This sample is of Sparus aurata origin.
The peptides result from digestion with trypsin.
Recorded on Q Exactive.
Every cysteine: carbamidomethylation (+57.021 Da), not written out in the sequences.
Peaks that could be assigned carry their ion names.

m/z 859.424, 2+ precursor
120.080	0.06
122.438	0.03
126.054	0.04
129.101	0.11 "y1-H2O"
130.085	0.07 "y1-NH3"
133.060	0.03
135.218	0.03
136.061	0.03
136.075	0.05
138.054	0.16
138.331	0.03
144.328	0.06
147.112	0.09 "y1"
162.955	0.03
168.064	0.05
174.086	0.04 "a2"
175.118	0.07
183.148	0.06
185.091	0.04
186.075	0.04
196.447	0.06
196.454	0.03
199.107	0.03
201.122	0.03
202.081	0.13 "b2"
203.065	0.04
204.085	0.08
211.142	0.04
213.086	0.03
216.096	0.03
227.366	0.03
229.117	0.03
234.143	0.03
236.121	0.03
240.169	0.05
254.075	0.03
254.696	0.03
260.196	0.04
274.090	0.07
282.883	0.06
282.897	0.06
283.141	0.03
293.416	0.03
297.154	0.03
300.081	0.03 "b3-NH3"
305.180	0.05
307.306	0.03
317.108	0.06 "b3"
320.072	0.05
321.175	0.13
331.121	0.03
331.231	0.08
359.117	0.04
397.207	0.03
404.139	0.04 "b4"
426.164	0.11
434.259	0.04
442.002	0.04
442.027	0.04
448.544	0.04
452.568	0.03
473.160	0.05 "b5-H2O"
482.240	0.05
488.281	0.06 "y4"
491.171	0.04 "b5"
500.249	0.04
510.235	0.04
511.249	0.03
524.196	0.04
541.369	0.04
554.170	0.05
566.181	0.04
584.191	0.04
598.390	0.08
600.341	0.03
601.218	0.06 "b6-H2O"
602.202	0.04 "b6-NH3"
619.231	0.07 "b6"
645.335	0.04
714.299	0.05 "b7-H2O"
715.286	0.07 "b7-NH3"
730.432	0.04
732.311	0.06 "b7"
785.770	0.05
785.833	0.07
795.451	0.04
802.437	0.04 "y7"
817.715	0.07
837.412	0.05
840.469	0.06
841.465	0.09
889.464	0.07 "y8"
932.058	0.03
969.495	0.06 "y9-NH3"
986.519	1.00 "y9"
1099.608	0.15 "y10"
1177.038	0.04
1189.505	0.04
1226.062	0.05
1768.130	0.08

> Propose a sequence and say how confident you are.
NSDSSQLPSSNLNQVK
How sure: very high, 99%

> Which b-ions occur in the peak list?
b2, b3, b4, b5, b6 and b7.

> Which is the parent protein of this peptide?
Protein kinase C (PRKCA, A0A671UE76), residues 336 to 351.

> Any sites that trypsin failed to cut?
None.

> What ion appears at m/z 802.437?
The peak at m/z 802.437 is y7: the last 7 residues (SNLNQVK), charge 1+.